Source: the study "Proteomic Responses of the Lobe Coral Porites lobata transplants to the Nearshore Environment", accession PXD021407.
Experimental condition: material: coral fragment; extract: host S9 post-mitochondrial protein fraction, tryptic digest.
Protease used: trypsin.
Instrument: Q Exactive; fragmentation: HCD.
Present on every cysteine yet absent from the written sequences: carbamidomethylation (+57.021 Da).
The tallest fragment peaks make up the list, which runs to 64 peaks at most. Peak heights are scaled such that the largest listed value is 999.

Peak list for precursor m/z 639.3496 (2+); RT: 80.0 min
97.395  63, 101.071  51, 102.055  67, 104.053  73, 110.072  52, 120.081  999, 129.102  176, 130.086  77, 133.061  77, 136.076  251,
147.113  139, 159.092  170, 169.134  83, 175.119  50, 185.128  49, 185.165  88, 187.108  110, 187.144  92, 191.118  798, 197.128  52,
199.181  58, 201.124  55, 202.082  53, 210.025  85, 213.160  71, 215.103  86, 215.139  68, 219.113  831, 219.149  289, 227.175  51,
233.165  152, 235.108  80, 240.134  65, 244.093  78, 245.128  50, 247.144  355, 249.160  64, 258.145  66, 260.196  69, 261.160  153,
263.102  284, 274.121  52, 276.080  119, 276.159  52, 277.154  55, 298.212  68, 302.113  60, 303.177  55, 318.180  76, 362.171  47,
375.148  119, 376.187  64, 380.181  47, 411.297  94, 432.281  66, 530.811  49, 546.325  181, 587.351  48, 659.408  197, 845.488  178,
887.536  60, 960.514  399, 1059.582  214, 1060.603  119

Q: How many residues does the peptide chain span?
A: The peptide has 11 residues.

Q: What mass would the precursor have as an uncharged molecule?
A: The m/z less the proton mass (1.00728), all multiplied by 2, is 1276.685 Da.

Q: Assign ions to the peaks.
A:
- 147.113: y1
- 260.196: y2
- 432.281: y4
- 546.325: y5
- 659.408: y6
- 845.488: y7
- 960.514: y8
- 1059.582: y9
- 219.113: b2
- 318.180: b3
- 129.102: y1-H2O
- 130.086: y1-NH3
- 191.118: a2
- 185.128: int AL
- 187.108: int VD-CO
- 215.103: int VD
- 219.149: int FV-CO
- 247.144: int FV
- 274.121: int DW-CO
- 302.113: int DW
- 362.171: int FVD
- 120.081: imm. F
- 159.092: imm. W

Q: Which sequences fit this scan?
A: AFVDWINTALK
Chance of being right: 99%

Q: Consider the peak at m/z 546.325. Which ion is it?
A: What appears at m/z 546.325 is y5, namely the last 5 residues (NTALK), charge 1+.

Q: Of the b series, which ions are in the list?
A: b2 and b3.

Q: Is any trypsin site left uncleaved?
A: None.

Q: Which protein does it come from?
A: Plastin-3 (PLOB_00006418, A0ABN8N8U2), residues 676 to 686.